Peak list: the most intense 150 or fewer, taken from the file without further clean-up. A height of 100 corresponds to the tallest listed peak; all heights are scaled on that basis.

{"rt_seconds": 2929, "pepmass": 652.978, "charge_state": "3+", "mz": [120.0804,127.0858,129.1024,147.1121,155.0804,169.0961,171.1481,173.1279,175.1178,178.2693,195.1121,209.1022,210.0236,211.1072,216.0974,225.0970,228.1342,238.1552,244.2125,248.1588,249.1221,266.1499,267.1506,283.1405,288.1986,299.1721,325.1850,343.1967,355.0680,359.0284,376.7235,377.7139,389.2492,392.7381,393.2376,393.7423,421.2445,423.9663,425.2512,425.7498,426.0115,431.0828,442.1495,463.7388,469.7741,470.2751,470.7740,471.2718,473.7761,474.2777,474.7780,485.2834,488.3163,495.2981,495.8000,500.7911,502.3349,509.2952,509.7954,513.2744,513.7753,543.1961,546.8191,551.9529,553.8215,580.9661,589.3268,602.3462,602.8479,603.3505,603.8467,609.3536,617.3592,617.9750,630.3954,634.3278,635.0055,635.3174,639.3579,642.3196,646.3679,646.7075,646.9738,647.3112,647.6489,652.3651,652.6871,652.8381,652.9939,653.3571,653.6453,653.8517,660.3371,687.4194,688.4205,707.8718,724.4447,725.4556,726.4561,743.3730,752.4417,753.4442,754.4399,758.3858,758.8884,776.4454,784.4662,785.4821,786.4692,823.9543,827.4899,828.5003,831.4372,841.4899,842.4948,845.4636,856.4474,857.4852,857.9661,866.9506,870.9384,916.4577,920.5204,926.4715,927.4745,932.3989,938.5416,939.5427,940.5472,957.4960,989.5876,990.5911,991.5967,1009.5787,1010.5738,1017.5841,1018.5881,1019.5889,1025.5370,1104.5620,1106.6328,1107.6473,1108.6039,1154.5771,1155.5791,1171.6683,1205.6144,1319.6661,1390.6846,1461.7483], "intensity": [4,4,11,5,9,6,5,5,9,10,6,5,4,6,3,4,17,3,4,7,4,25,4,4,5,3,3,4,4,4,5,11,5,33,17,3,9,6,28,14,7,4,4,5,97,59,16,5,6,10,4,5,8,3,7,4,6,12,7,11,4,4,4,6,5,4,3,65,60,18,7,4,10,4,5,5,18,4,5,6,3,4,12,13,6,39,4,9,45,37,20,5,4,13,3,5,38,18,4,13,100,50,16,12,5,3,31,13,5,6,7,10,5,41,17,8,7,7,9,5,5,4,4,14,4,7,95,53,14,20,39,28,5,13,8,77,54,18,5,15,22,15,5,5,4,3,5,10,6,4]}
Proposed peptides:
#1 GC(+57.02)SHTFIEVGDHESLLR (confidence 90%)
Theoretical neutral mass: 1955.9160 Da | Intensity explained: 8% | Cleavages seen: 11 of 16 | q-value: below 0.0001 | Source protein: Cubilin (Cubn, Q9JLB4) | Protein positions: 760-776 | Taxon: Mus musculus | Residues the ladder does not order: G1-H4, G10-D11, S14-L15
Peak labels:
926.47 → y8
647.31 → precursor-H2O^3 iso1
758.39 → y13^2
646.97 → precursor-H2O^3
513.27 → y9^2
377.71 → y6^2
617.36 → y5
175.12 → y1
488.32 → y4
932.40 → b8
647.65 → precursor-H2O^3 iso2
758.89 → y13^2 iso1
1025.54 → y9
463.74 → y8^2
634.33 → y11^2
1154.58 → y10
707.87 → y12^2
288.20 → y2
442.15 → b4
120.08 → Imm-F
513.78 → y9^2 iso1
1155.58 → y10 iso1
927.47 → y8 iso1
543.20 → b5
Looks chimeric with: LQSRPAVPPAPGPGQLTLR (3+, m/z 652.38): y3 389.25, b4 485.28, y4 502.33, y5 630.40, b7 752.44, y7 784.47, y8 841.49, y9 938.54, y10 1009.58, b10 1017.58, y11 1106.63

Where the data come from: Organism: Mus musculus. Sample conditions: material: kidney; time: adult; extract: 80S ribosome (monosome) proteins. The digestion used trypsin. MS instrument: Orbitrap Fusion Lumos | fragmentation: HCD.